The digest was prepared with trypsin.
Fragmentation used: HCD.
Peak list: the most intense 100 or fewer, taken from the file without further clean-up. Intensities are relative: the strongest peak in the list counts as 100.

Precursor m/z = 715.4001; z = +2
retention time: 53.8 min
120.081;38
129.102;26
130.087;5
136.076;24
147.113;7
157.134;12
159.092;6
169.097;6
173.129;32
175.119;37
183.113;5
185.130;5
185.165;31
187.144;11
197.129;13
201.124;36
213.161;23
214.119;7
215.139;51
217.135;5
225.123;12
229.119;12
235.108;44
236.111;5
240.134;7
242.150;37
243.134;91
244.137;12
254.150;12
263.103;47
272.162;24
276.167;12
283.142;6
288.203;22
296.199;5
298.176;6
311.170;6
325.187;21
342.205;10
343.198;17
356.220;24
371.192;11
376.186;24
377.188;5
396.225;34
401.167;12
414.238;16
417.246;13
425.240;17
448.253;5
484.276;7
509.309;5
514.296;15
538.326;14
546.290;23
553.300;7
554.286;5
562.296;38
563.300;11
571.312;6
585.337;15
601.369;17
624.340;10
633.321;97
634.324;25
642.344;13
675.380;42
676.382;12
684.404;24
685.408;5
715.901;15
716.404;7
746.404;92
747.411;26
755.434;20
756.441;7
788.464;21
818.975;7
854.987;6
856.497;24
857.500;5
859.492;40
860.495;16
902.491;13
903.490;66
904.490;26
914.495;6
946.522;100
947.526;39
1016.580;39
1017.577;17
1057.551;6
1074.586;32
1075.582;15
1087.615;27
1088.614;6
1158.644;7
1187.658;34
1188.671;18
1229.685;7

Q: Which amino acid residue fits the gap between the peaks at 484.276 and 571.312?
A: The peaks are 87.036 apart, matching serine (S) with residue mass 87.032.

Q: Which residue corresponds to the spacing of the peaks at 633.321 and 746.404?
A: Gap 113.083: leucine or isoleucine (L/I), residue mass 113.084.

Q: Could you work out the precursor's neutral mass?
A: The calculation (m/z − 1.00728) × 2 returns 1428.786 Da.

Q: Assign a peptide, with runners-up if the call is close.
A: LELQSLLSEELR
Match probability: 99%
Runners-up: none found

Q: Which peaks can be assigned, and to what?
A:
946.52 → y8
633.32 → y5
746.40 → y6
243.13 → b2
215.14 → a2
859.49 → y7
947.53 → y8 M+1
175.12 → y1
1187.66 → y10
1074.59 → y9
747.41 → y6 M+1
634.32 → y5 M+1
684.40 → b6
356.22 → b3
546.29 → y4
288.20 → y2
1188.67 → y10 M+1
860.50 → y7 M+1
1075.58 → y9 M+1
585.34 → y10-H2O^2
417.25 → y3
225.12 → b2-H2O
244.14 → b2 M+1
371.19 → int(ELQ)
484.28 → b4
553.30 → b5-H2O
1057.55 → y9-NH3
571.31 → b5
554.29 → b5-NH3
685.41 → b6 M+1

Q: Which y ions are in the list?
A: y1, y2, y3, y4, y5, y6, y7, y8, y9 and y10.

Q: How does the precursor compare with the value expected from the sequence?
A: Since the calculated m/z is 715.3985, the error works out to +2.3 ppm.

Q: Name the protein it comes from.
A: DNA helicase MCM9 (MCM9, Q9NXL9), residues 639 to 650.